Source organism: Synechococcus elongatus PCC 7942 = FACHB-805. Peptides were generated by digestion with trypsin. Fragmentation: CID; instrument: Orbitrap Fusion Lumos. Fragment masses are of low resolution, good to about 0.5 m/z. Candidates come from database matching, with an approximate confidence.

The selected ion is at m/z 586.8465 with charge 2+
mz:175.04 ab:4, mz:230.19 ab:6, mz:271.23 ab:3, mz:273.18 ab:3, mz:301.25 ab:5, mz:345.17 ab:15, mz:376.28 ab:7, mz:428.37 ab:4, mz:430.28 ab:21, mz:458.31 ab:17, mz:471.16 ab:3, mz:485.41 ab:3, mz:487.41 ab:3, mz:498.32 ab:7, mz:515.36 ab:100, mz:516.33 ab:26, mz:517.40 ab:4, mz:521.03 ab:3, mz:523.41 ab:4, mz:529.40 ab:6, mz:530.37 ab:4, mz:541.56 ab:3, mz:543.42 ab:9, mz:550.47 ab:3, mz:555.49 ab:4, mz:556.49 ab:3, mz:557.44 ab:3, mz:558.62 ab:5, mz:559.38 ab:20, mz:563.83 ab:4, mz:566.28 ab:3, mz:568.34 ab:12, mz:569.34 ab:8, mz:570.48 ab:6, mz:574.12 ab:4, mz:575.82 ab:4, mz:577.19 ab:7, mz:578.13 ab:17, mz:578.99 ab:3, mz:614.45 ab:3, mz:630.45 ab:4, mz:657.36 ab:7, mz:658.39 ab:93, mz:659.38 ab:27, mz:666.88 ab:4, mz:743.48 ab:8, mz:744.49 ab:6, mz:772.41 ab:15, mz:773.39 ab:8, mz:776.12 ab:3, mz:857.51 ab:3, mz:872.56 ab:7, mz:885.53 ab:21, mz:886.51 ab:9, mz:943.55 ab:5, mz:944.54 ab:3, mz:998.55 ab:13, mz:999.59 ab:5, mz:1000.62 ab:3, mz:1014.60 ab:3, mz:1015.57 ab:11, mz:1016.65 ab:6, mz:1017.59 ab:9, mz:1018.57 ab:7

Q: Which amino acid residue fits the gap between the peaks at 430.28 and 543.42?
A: They sit 113.14 apart, and that matches leucine or isoleucine (L/I) (residue mass 113.08).

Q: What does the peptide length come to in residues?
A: 8 residues in total.

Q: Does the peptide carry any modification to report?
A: Yes. On the peptide: a TMT 6/10/11-plex tag on the N-terminus.

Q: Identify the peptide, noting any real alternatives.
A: [TMT6plex]-AELDNLIR [0.99]

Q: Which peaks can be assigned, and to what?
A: 175.04 [y1], 515.36 [y4], 743.48 [y6], 872.56 [y7], 301.25 [b1], 430.28 [b2], 543.42 [b3], 658.39 [b4], 772.41 [b5], 885.53 [b6], 998.55 [b7], 271.23 [y2-NH3], 498.32 [y4-NH3], 273.18 [a1], 857.51 [a6], 578.13 [precursor-H2O(2+)], 516.33 [y4 iso1], 659.38 [b4 iso1], 773.39 [b5 iso1], 886.51 [b6 iso1], 999.59 [b7 iso1]

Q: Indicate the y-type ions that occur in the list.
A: y1, y4, y6 and y7.

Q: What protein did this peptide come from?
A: N-acetyltransferase domain-containing protein (Synpcc7942_0055, Q31S82), residues 118 to 125.

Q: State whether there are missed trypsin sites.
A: Missed cleavages: none.

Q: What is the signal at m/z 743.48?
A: The peak at m/z 743.48 comes from y6, that is, the last 6 residues (LDNLIR), charge 1+.